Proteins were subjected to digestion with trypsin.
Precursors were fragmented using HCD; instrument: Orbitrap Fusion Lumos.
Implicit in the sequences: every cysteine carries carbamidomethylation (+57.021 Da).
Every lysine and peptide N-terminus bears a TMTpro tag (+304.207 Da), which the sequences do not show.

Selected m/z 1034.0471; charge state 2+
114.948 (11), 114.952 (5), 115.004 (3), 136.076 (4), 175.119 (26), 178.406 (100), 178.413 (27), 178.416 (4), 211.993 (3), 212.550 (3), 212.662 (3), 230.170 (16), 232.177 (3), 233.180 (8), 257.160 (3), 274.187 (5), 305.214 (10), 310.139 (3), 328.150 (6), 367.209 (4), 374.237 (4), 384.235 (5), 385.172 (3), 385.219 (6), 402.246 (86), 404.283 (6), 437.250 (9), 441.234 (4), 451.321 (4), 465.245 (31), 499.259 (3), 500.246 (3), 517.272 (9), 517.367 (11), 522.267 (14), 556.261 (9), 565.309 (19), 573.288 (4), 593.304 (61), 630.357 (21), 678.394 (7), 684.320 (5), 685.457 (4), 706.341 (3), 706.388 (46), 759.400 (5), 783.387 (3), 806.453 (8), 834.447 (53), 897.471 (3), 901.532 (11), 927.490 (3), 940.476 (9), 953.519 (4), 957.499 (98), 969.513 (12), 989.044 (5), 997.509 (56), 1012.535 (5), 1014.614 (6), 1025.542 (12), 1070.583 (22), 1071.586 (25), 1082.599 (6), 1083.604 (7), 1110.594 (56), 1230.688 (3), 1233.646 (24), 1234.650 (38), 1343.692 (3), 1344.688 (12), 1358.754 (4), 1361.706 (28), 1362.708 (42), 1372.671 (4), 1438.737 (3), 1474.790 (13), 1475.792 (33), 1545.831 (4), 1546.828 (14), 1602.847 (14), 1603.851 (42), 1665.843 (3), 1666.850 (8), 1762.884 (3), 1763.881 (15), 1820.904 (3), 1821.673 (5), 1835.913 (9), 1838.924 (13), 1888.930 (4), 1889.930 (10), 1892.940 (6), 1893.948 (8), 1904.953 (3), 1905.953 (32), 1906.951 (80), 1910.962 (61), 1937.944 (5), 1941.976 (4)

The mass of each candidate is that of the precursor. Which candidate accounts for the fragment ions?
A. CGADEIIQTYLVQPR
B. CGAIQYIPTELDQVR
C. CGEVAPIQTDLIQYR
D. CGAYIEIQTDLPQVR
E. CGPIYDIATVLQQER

CGAIQYIPTELDQVR, candidate B. Match counts for b and y ions: 8 for A, 21 for B, 6 for C, 11 for D and 7 for E.

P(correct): 99%
Explained peaks:
Imm-Y: 136.076
y1: 175.119
y2-NH3: 257.160
y2: 274.187
intact tag: 305.214
internal PTE-H2O: 310.139
internal PTE: 328.150
y3-H2O: 384.235
y3-NH3: 385.219
y3: 402.246
a1: 437.250
internal IPTE: 441.234
b1: 465.245
y4-H2O: 499.259
y4-NH3: 500.246
y4: 517.272
b2: 522.267
internal PTELD: 556.261
a3: 565.309
b3: 593.304
y5: 630.357
a4: 678.394
internal PTELDQ: 684.320
b4: 706.388
y6: 759.400
a5: 806.453
b5: 834.447
y8-NH3: 940.476
y8: 957.499
a6: 969.513
b6: 997.509
precursor-NH3++: 1025.542
y9: 1070.583
y9 isotope: 1071.586
a7: 1082.599
a7 isotope: 1083.604
b7: 1110.594
y10: 1233.646
y11-H2O: 1343.692
y11-NH3: 1344.688
y11: 1361.706
y11 isotope: 1362.708
y12: 1474.790
y13: 1545.831
y14: 1602.847
b12: 1665.843